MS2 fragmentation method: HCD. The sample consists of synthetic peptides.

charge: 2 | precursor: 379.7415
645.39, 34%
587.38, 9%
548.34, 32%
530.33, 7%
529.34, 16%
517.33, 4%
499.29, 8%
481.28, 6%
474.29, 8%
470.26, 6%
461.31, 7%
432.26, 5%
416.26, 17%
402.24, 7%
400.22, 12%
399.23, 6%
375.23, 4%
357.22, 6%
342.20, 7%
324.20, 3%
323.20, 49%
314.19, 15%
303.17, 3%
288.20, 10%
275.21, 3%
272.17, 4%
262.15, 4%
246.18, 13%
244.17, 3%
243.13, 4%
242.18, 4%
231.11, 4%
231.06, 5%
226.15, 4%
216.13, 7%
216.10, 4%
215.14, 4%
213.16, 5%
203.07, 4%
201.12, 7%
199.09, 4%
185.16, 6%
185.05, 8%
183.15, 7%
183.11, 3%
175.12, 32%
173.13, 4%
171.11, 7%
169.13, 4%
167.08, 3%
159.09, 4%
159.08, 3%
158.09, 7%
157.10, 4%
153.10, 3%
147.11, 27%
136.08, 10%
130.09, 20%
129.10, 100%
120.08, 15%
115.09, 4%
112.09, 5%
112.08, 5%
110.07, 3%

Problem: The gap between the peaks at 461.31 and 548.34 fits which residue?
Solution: For a gap of 87.03, the match is serine (S), with residue mass 87.03.

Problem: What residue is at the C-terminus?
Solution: K (lysine).

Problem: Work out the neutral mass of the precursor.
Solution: Applying (m/z − 1.00728) × 2 yields 757.468 Da.

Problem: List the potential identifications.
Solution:
  IPSSKVK 99%

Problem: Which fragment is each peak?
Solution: 129.10 (y1-H2O); 323.20 (y6^2); 645.39 (y6); 548.34 (y5); 147.11 (y1); 130.09 (y1-NH3); 314.19 (y6-H2O^2); 246.18 (y2); 400.22 (int PSSK); 499.29 (int PSSKV); 183.15 (a2); 530.33 (y5-H2O); 402.24 (int SSKV); 461.31 (y4); 303.17 (int SSK)

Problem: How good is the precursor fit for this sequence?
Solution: The expected m/z is 379.7422, making the error -1.8 ppm.

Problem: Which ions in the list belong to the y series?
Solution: y1, y2, y4, y5 and y6.

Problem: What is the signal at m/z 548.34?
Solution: m/z 548.34: y5, the last 5 residues (SSKVK), charge 1+.